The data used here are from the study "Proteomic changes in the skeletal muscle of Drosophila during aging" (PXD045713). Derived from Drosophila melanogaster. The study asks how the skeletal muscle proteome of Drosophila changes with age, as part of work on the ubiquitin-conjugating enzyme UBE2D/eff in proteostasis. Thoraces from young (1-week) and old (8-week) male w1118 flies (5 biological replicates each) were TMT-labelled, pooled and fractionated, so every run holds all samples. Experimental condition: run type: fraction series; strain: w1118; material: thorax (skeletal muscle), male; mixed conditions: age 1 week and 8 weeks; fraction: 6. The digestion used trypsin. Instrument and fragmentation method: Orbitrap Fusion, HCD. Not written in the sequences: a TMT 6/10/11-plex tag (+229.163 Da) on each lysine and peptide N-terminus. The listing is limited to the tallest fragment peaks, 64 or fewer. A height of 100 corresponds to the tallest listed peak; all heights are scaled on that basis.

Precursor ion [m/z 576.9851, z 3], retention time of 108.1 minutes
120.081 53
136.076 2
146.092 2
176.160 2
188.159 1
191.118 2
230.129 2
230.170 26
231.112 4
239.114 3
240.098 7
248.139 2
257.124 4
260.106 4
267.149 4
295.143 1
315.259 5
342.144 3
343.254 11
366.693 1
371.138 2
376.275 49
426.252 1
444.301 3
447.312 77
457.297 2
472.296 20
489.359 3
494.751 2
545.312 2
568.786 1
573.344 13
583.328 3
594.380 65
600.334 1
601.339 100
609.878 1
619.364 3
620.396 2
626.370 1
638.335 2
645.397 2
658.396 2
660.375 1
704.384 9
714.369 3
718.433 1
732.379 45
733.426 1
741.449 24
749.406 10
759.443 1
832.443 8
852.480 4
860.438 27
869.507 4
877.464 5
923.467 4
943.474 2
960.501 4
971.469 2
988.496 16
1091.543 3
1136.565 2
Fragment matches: y1 +K at 376.275 | y2 +A at 447.312 | y3 +F at 594.380 | y4 +F at 741.449 | y5 +Q at 869.507 | b1 +L at 343.254 | b2 +E at 472.296 | b3 +E at 601.339 | b4 +M at 732.379 | b5 +Q at 860.438 | b6 +Q at 988.496 | y5-NH3 at 852.480 | b3-H2O at 583.328 | b4-H2O at 714.369 | b6-NH3 at 971.469 | a1 at 315.259 | a2 at 444.301 | a3 at 573.344 | a4 at 704.384 | a5 at 832.443 | a6 at 960.501 | internal QQ at 257.124 | internal MQ at 260.106 | internal FF-CO at 267.149 | internal FF at 295.143 | imm F at 120.081 | whole tag at 230.170
Candidate peptides: {"LEEMQQFFAK": "99%"}
Modified residues: only the fixed ones | Calculated monoisotopic mass: 1727.9322 Da | Cleavages seen: 9 of 9 | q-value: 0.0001 | Observed mass: 1727.933 Da